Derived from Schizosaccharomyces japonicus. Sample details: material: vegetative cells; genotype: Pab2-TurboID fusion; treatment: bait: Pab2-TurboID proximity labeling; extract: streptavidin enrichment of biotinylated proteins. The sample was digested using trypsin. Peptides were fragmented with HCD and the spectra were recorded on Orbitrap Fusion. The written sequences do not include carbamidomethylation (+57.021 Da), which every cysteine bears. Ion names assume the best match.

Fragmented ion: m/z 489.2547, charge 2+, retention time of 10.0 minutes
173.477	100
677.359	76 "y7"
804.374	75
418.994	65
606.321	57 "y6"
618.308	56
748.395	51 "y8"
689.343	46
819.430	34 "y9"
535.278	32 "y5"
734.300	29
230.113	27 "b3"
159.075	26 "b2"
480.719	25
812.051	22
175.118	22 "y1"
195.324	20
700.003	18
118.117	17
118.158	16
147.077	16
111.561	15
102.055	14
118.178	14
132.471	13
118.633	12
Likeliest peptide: SAAAAATATSR
How sure: high
Next best: none in contention
Modifications: none
Chemical formula: C38H68N14O16
Intensity explained: 36%
Bond coverage: 6 of 10
Source protein: Branched-chain-amino-acid aminotransferase (eca39, B6K620)
Observed mass: 976.495 Da
Cleavage: one end was not made by the enzyme